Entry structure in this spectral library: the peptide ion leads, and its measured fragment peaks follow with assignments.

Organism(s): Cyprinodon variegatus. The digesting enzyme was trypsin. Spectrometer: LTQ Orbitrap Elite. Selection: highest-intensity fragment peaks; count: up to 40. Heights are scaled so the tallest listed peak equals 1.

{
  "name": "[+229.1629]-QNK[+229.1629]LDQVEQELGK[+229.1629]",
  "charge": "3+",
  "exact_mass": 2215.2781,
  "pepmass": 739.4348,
  "productMz": [110.071, 186.153, 230.170, 251.248, 253.242, 255.248, 255.261, 257.255, 257.268, 259.262, 261.269, 358.229, 376.276, 429.088, 433.298, 528.823, 546.381, 629.391, 675.423, 757.441, 771.430, 803.479, 829.530, 900.510, 902.517, 914.618, 932.521, 1030.578, 1057.636, 1142.626, 1157.701, 1185.700, 1257.667, 1284.765, 1387.735, 1413.808, 1670.900, 1791.132, 1929.520, 2061.171],
  "relInt": [0.048, 0.050, 0.390, 0.742, 0.773, 1.000, 0.513, 0.445, 0.306, 0.216, 0.210, 0.063, 0.117, 0.105, 0.213, 0.044, 0.117, 0.044, 0.076, 0.057, 0.043, 0.051, 0.066, 0.061, 0.105, 0.060, 0.119, 0.071, 0.787, 0.040, 0.139, 0.303, 0.048, 0.130, 0.047, 0.111, 0.052, 0.047, 0.041, 0.339],
  "assignment": ["", "", "whole tag", "", "", "", "", "", "", "", "", "b(1)", "y(1)", "", "y(2)", "", "y(3)", "", "y(4)", "", "b(9)^2+", "y(5)", "b(3)", "", "", "", "y(6)", "", "b(5)", "y(8)-NH3", "a(6)", "b(6)", "y(9)-NH3", "b(7)", "", "b(8)", "b(10)", "", "", ""]
}
Conf.: 99%

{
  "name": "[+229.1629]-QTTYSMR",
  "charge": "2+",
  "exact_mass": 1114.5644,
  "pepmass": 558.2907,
  "productMz": [104.053, 136.076, 158.092, 175.119, 186.153, 191.085, 203.113, 230.170, 251.248, 253.242, 253.254, 255.248, 255.261, 257.255, 257.268, 261.269, 289.133, 330.234, 358.229, 376.165, 393.192, 445.789, 459.276, 532.328, 542.313, 556.255, 560.324, 657.303, 695.393, 723.388, 758.349, 792.410, 810.419, 886.409, 916.425, 943.431, 957.449, 958.446, 960.456, 1115.571],
  "relInt": [0.083, 0.277, 0.115, 0.372, 0.056, 0.077, 0.068, 0.374, 0.459, 0.515, 0.380, 1.000, 0.281, 0.360, 0.275, 0.244, 0.130, 0.104, 0.177, 0.083, 0.055, 0.316, 0.154, 0.057, 0.089, 0.069, 0.289, 0.067, 0.066, 0.178, 0.160, 0.074, 0.123, 0.055, 0.071, 0.085, 0.072, 0.243, 0.517, 0.326],
  "assignment": ["immonium M", "immonium Y", "y(1)-NH3", "y(1)", "", "", "", "whole tag", "", "", "", "", "", "", "", "", "y(2)-NH3", "a(1)", "b(1)", "y(3)-NH3", "y(3)", "", "b(2)", "a(3)", "b(3)-H2O", "y(4)", "b(3)", "y(5)", "a(4)", "b(4)", "y(6)", "b(5)-H2O", "b(5)", "", "", "", "", "", "", "precursor"]
}
Conf.: 99%

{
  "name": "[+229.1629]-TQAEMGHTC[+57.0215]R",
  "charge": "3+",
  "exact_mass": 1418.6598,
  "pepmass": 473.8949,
  "productMz": [102.055, 104.053, 110.072, 141.103, 167.093, 169.133, 175.119, 195.088, 216.144, 230.171, 251.248, 253.243, 255.249, 255.261, 257.255, 257.269, 261.270, 278.126, 285.185, 287.133, 296.136, 303.224, 318.123, 331.218, 335.150, 348.245, 429.089, 431.283, 436.198, 444.571, 459.277, 502.319, 530.315, 573.258, 587.370, 630.279, 631.363, 659.357, 660.386, 761.316],
  "relInt": [0.280, 0.249, 0.707, 0.124, 0.126, 0.190, 0.231, 0.253, 0.097, 0.430, 0.312, 0.363, 0.509, 0.250, 0.175, 0.126, 0.145, 0.122, 0.093, 0.178, 0.096, 0.091, 0.126, 0.375, 0.175, 0.357, 0.188, 0.177, 0.662, 0.125, 1.000, 0.345, 0.636, 0.194, 0.813, 0.572, 0.220, 0.485, 0.273, 0.221],
  "assignment": ["immonium E", "immonium M", "immonium H", "", "GH-CO internal", "", "y(1)", "GH internal", "", "whole tag", "", "", "", "", "", "", "", "y(4)-H2O^2+", "", "y(4)^2+", "GHT internal", "a(1)", "y(2)-NH3", "b(1)", "y(2)", "", "", "a(2)", "y(3)", "", "b(2)", "a(3)", "b(3)", "y(4)", "", "y(5)", "a(4)", "b(4)", "", "y(6)"]
}
Conf.: 99%